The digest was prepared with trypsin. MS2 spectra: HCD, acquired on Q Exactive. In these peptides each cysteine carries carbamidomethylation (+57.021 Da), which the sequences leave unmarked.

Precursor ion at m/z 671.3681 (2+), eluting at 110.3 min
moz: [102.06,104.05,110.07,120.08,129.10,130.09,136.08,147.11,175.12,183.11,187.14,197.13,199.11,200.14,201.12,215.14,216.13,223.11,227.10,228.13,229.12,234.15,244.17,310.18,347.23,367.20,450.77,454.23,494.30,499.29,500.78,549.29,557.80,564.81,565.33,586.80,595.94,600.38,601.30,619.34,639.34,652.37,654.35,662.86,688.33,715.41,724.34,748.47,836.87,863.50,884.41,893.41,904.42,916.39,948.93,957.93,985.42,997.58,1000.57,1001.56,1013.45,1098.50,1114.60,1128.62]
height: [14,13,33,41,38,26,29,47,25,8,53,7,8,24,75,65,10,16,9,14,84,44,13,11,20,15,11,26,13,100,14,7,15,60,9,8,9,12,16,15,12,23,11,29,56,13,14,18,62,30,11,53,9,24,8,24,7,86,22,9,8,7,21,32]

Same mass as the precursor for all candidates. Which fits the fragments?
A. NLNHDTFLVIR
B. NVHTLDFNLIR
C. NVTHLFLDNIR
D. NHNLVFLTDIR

A, NLNHDTFLVIR. Per candidate, the matched b and y ions number 8 for A, 3 for B, 3 for C and 2 for D.

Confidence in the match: 0.99
Fragment ions: 110.07: immonium H, 120.08: immonium F, 175.12: y1+, 200.14: a2+, 228.13: b2+, 500.78: y8++, 549.29: y9-NH3++, 557.80: y9++, 662.86: parent-NH3++, 748.47: y6+, 863.50: y7+, 1000.57: y8+, 1114.60: y9+